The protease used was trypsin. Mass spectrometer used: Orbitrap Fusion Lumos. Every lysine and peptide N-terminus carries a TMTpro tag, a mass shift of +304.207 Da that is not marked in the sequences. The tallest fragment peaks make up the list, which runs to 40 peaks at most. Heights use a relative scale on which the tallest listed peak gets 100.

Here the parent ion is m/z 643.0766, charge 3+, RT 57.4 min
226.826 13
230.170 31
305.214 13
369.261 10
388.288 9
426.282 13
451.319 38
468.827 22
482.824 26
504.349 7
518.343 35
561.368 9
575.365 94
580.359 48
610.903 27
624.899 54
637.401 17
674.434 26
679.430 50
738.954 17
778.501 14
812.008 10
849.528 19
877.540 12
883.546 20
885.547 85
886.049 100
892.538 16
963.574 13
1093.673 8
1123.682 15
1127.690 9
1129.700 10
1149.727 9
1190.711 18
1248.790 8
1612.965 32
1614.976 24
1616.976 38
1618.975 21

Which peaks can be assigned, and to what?
* 305.21 = tag ion
* 369.26 = b1++
* 426.28 = b3++
* 451.32 = y1+
* 482.82 = b4++
* 518.34 = b5++
* 575.37 = b6++
* 580.36 = y2+
* 624.90 = b7++
* 637.40 = prec-NH3+++
* 674.43 = b8++
* 679.43 = y3+
* 738.95 = b9++
* 778.50 = y4+
* 892.54 = y5+
* 963.57 = y6+
* 1149.73 = b6+
* 1190.71 = y9+
* 1248.79 = b7+

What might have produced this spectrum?
KGGLANVVEK [very high, 99%]

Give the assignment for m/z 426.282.
m/z 426.282 corresponds to b3++, i.e. the first 3 residues (KGG), charge 2+.

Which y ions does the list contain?
y1, y2, y3, y4, y5, y6 and y9.

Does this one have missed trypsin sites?
The missed-cleavage count is 1, with no cut after K1.